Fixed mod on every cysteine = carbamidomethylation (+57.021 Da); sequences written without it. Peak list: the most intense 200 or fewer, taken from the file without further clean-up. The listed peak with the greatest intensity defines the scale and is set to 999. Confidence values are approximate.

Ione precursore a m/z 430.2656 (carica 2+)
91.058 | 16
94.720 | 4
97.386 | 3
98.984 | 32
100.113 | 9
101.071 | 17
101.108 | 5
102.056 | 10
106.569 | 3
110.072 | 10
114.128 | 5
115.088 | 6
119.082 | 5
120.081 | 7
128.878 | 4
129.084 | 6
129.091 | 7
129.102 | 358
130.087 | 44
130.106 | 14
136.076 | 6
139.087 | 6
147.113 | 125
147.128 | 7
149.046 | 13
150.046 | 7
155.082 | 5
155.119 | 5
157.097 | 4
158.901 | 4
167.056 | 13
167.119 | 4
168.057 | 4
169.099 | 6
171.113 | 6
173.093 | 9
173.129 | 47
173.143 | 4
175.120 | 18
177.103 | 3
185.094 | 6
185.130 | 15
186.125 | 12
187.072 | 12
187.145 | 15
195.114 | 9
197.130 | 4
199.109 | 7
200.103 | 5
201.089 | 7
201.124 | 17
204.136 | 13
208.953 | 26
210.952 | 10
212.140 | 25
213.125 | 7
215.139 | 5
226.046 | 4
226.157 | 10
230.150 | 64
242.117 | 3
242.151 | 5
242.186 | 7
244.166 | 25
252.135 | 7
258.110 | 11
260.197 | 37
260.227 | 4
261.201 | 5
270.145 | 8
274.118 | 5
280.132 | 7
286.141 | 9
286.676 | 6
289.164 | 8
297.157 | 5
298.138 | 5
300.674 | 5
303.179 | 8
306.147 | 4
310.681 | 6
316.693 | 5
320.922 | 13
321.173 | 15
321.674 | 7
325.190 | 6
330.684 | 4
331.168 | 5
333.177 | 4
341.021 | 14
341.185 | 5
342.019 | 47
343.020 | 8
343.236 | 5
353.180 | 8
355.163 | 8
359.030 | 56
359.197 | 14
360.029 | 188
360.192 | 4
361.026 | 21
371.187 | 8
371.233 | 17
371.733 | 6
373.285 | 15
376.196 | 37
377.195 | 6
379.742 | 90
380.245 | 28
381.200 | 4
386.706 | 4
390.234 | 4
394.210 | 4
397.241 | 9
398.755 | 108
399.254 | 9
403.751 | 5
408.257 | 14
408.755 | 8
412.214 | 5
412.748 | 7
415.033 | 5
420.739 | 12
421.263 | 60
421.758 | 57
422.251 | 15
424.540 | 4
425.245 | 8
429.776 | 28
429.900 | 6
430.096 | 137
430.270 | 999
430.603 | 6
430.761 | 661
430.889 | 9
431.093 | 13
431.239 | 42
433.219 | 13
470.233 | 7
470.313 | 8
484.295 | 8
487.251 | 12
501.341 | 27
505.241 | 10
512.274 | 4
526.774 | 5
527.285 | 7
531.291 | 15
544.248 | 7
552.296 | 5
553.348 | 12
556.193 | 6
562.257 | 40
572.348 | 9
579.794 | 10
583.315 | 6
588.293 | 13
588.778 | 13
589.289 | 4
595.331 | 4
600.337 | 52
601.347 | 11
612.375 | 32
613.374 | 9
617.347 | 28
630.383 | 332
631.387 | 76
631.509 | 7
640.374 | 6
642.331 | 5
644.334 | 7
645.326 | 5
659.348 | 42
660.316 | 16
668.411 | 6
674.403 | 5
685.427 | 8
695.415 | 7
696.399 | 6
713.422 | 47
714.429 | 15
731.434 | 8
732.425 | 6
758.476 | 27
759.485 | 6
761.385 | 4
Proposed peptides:
1) TKEQILK (prob. 0.99)
Molecular formula: C38H70N10O12; Mass error: -1.0 ppm; Matched intensity: 51%; Bond coverage: 6 of 6; Order taken from the database: none
Ion assignments:
m/z 101.071: Imm-Q
m/z 101.108: Imm-K
m/z 102.056: Imm-E
m/z 129.102: y1-H2O
m/z 130.087: y1-NH3
m/z 130.106: y1-H2O isotope
m/z 147.113: y1
m/z 212.140: b2-H2O
m/z 213.125: b2-NH3
m/z 230.150: b2
m/z 242.186: y2-H2O
m/z 260.197: y2
m/z 261.201: y2 isotope
m/z 300.674: b5²⁺
m/z 341.185: b3-H2O
m/z 359.197: b3
m/z 371.233: y6-NH3²⁺
m/z 371.733: y6-NH3²⁺ isotope
m/z 373.285: y3
m/z 379.742: y6²⁺
m/z 380.245: y6²⁺ isotope
m/z 421.263: parent-H2O²⁺
m/z 421.758: parent-NH3²⁺
m/z 430.270: parent²⁺
m/z 487.251: b4
m/z 501.341: y4
m/z 583.315: b5-NH3
m/z 600.337: b5
m/z 612.375: y5-H2O
m/z 613.374: y5-H2O isotope
m/z 630.383: y5
m/z 631.387: y5 isotope
m/z 685.427: a6
m/z 695.415: b6-H2O
m/z 696.399: b6-NH3
m/z 713.422: b6
m/z 714.429: b6 isotope
m/z 758.476: y6
m/z 759.485: y6 isotope

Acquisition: The sample material stems from Mus musculus. Proteins were digested with trypsin. Note that the data were acquired on Orbitrap Exploris 480 with HCD fragmentation.